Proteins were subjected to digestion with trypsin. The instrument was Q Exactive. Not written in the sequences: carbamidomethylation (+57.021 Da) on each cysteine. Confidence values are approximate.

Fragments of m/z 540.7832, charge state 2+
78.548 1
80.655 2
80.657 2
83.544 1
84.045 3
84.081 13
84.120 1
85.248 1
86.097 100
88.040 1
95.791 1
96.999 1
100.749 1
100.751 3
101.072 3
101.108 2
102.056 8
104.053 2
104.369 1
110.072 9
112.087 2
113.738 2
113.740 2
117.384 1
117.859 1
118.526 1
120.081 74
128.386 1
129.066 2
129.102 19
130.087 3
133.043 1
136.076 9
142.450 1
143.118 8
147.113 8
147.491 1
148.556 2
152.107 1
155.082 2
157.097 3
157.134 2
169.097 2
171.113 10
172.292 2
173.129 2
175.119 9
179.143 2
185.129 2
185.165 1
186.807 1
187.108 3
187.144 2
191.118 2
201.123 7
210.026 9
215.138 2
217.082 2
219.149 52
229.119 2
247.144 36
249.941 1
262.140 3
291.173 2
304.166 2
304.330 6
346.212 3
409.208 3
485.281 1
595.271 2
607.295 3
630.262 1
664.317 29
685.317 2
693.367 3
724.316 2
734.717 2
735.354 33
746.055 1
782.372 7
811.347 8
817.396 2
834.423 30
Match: FVVAGGFNNR
Confidence: 0.95
Alternatives: nothing close
Mods: none
Theoretical neutral mass: 1079.5512 Da
Mass error: +0.6 ppm
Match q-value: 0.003
Neutral mass: 1079.552 Da
Fragment matches:
internal-AG-CO: 101.072
immonium R-NH3: 112.087
immonium F: 120.081
internal-AG: 129.066
internal-VA-CO: 143.118
internal-VA: 171.113
y1+: 175.119
a2+: 219.149
b2+: 247.144
b3+: 346.212
y5+: 607.295
y6+: 664.317
y7+: 735.354
y8-NH3+: 817.396
y8+: 834.423